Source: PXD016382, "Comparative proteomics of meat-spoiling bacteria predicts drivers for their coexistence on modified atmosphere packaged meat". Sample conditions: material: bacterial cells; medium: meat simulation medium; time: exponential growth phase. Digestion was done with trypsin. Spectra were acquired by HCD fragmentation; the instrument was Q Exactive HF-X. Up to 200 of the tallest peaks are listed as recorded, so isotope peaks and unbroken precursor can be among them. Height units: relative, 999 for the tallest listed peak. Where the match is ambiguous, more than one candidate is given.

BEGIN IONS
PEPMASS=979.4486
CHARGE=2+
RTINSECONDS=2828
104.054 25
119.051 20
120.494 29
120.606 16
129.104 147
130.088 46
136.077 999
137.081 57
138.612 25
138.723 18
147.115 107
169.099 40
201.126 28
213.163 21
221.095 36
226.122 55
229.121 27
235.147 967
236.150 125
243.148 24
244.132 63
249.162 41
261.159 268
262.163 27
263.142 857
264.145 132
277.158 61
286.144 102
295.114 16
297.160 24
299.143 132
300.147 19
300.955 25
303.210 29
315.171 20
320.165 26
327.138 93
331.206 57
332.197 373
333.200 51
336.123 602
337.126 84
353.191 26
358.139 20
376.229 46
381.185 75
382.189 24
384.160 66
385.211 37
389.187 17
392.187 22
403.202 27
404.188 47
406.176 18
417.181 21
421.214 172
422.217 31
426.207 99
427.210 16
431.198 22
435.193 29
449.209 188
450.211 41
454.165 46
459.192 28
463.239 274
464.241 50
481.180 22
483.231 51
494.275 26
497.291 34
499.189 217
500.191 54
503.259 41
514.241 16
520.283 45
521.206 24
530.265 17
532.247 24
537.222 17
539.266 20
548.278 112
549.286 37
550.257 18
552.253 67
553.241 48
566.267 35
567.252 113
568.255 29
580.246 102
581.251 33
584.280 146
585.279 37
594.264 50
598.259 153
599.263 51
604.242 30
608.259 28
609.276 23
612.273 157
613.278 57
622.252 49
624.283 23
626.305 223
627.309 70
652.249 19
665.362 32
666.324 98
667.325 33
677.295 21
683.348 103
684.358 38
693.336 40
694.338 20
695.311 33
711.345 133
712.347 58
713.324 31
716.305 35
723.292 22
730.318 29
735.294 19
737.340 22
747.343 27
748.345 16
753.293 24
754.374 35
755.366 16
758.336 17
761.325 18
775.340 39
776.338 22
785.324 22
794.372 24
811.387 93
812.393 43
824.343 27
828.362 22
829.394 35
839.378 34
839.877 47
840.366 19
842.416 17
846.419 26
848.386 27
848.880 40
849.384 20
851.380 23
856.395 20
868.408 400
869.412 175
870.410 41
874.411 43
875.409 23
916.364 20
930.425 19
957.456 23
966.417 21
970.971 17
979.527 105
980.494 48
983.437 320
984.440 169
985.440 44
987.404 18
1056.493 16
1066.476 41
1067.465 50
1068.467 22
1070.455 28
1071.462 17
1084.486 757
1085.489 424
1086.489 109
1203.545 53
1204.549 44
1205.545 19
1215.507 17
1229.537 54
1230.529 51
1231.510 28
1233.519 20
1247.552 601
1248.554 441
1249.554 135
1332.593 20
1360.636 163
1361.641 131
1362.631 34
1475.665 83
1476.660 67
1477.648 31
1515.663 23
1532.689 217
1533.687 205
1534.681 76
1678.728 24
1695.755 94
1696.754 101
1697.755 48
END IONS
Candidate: VYYGDLYTDGGQYMANK (confidence 0.99)
Modified residues: none; Elemental formula: C88H124N20O29S; Monoisotopic mass: 1956.8564 Da; Order taken from the database: V1-Y2, G11-Q12
What each peak is:
104.054 → imm M
129.104 → y1-H2O
130.088 → y1-NH3
136.077 → imm Y
137.081 → imm Y isotope
147.115 → y1
201.126 → DL-CO internal
221.095 → YG internal
229.121 → DL internal
235.147 → a2
236.150 → a2 isotope
243.148 → y2-H2O
244.132 → y2-NH3
249.162 → LY-CO internal
261.159 → y2
262.163 → y2 isotope
263.142 → b2
264.145 → b2 isotope
277.158 → LY internal
286.144 → GDL internal
295.114 → YM internal
299.143 → YY-CO internal
300.147 → YY-CO internal isotope
315.171 → y3-NH3
327.138 → YY internal
332.197 → y3
333.200 → y3 isotope
336.123 → YGD internal
337.126 → YGD internal isotope
358.139 → DGGQ internal
384.160 → YYG internal
392.187 → DLY internal
406.176 → GGQY internal
426.207 → b3
427.210 → b3 isotope
449.209 → YGDL internal
450.211 → YGDL internal isotope
463.239 → y4
464.241 → y4 isotope
483.231 → b4
499.189 → YYGD internal
500.191 → YYGD internal isotope
580.246 → b5-H2O
581.251 → b5-H2O isotope
598.259 → b5
599.263 → b5 isotope
609.276 → y5-NH3
624.283 → y11++
626.305 → y5
627.309 → y5 isotope
683.348 → a6
684.358 → a6 isotope
693.336 → b6-H2O
694.338 → b6-H2O isotope
711.345 → b6
712.347 → b6 isotope
737.340 → y6-NH3
758.336 → y14-NH3++
811.387 → y7
812.393 → y7 isotope
839.378 → y15-H2O++
839.877 → y15-H2O++ isotope
846.419 → a7
848.386 → y15++
851.380 → y8-NH3
856.395 → b7-H2O
868.408 → y8
869.412 → y8 isotope
870.410 → y8 2nd isotope
874.411 → b7
875.409 → b7 isotope
957.456 → b8-H2O
966.417 → y9-NH3
983.437 → y9
984.440 → y9 isotope
985.440 → y9 2nd isotope
1066.476 → y10-H2O
1067.465 → y10-NH3
1068.467 → y10-NH3 isotope
1084.486 → y10
1085.489 → y10 isotope
1086.489 → y10 2nd isotope
1229.537 → y11-H2O
1247.552 → y11
1248.554 → y11 isotope
1249.554 → y11 2nd isotope
1332.593 → b12
1360.636 → y12
1361.641 → y12 isotope
1475.665 → y13
1476.660 → y13 isotope
1515.663 → y14-NH3
1532.689 → y14
1533.687 → y14 isotope
1534.681 → y14 2nd isotope
1678.728 → y15-NH3
1695.755 → y15
1696.754 → y15 isotope
1697.755 → y15 2nd isotope